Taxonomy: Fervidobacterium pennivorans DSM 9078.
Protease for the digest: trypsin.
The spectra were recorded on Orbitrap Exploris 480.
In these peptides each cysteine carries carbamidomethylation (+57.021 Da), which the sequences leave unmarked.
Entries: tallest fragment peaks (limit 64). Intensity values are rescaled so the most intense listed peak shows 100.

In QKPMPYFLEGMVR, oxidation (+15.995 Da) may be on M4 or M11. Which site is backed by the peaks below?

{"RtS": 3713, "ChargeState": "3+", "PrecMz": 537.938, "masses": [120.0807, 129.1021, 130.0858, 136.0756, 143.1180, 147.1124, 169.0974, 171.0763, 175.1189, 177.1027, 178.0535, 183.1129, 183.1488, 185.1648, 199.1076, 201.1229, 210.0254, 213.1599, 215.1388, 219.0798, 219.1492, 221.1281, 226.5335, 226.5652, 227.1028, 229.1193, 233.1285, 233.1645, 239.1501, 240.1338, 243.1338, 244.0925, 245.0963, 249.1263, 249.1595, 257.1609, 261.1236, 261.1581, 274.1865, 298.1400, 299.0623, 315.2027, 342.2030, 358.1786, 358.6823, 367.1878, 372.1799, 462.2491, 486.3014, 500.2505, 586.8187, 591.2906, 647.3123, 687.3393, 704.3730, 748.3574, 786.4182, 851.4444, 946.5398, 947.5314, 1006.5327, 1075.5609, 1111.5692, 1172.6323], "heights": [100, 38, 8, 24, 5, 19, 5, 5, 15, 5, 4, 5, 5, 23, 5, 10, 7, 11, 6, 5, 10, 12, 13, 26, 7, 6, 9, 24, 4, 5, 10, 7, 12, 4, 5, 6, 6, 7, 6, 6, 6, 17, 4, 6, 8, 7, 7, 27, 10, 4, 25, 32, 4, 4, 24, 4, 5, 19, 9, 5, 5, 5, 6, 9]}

QKPM(+15.99)PYFLEGMVR, modified at M4. Modification at M4 explains y4 at 462.2491, y5 at 591.2906 and y6 at 704.3730; modification at M11 does not.

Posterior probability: 0.99
Explained peaks: 120.08 is b2-H2O^2 | 136.08 is imm. Y | 169.10 is b3-NH3^2 | 175.12 is y1 | 239.15 is b2-H2O | 240.13 is b2-NH3 | 257.16 is b2 | 274.19 is y2 | 372.18 is b6-H2O^2 | 462.25 is y4 | 591.29 is y5 | 704.37 is y6 | 851.44 is y7 | 1111.57 is y9